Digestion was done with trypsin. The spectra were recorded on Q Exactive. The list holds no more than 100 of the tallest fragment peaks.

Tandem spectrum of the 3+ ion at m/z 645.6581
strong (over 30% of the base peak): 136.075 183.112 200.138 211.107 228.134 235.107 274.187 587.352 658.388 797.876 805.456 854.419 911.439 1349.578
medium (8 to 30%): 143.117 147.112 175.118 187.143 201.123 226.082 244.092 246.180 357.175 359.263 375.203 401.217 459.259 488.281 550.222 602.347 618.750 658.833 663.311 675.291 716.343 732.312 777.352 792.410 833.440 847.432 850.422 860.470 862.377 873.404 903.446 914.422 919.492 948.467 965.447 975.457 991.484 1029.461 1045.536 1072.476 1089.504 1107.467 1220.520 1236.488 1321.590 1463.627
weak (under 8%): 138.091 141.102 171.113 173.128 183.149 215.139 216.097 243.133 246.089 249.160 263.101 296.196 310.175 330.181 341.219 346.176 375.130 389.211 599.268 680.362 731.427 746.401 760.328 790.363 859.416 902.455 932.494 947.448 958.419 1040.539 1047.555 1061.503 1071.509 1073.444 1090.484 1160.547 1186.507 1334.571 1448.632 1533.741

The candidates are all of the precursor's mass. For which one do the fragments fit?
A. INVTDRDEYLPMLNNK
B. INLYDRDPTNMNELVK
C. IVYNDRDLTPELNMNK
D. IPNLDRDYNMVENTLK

B, i.e. INLYDRDPTNMNELVK. The number of matched b and y ions is 7 for A, 15 for B, 3 for C and 3 for D.

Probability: 99%
Ion assignments: 136.075 [imm. Y], 147.112 [y1], 200.138 [a2], 211.107 [b2-17], 228.134 [b2], 246.180 [y2], 341.219 [b3], 357.175 [int(NEL)], 359.263 [y3], 375.130 [int(MNE)], 550.222 [int(YDRD)], 602.347 [y5], 658.833 [y11(2+)], 716.343 [y12(2+)], 797.876 [y13(2+)], 847.432 [y7], 854.419 [y14(2+)], 873.404 [b7-17], 911.439 [y15(2+)], 948.467 [y8], 1045.536 [y9], 1071.509 [b9-17], 1160.547 [y10]